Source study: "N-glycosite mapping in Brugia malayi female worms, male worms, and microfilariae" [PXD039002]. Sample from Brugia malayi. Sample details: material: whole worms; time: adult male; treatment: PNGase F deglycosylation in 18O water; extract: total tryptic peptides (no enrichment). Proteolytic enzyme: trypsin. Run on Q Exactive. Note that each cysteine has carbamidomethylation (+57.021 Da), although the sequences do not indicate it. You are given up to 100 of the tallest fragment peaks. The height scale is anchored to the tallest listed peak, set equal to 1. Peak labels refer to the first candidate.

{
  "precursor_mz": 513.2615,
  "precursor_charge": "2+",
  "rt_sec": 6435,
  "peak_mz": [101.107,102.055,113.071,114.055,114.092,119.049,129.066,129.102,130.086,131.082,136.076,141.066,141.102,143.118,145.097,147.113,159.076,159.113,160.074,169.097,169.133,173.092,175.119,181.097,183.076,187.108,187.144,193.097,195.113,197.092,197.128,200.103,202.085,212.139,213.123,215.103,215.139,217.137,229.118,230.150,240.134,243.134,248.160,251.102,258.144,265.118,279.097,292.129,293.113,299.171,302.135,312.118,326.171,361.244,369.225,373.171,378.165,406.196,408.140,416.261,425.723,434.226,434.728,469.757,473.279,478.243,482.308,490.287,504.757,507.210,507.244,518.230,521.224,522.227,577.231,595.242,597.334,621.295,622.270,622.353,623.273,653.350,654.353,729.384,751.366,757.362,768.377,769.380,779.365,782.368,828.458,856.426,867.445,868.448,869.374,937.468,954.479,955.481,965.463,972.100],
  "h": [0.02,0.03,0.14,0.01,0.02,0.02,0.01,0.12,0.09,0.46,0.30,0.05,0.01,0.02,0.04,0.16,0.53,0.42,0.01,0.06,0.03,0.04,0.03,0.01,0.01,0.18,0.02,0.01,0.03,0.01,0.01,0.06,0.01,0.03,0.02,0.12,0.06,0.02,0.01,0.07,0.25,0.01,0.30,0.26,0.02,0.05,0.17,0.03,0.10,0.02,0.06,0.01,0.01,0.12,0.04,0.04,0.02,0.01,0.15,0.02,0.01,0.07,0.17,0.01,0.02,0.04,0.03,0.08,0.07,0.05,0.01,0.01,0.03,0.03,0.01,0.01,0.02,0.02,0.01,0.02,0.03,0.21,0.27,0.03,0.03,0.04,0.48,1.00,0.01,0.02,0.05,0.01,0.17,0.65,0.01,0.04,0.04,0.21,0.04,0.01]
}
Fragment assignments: 101.107 [imm K] | 102.055 [imm E] | 129.102 [y1-H2O] | 130.086 [y1-NH3] | 131.082 [a2] | 136.076 [imm Y] | 141.066 [b2-H2O] | 147.113 [y1] | 159.076 [b2] | 230.150 [a3] | 240.134 [b3-H2O] | 248.160 [y2] | 258.144 [b3] | 302.135 [int SVD] | 361.244 [y3] | 373.171 [b4] | 378.165 [int VDY] | 406.196 [int YEI] | 408.140 [int DYE] | 434.226 [y7^2] | 490.287 [y4] | 507.210 [int VDYE] | 507.244 [int YEIT] | 521.224 [int DYEI] | 653.350 [y5] | 768.377 [y6] | 867.445 [y7] | 954.479 [y8]
Interpretation: ASVDYEITK - firm
Mods: none
Intensity explained: 43%
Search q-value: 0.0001
From protein: L-lactate dehydrogenase (Bma-ldh-1, A0A0I9N7Y1)
Residues: 97-105
Species: Brugia malayi
Neutral mass: 1024.508 Da
Residues whose order the peaks leave open: none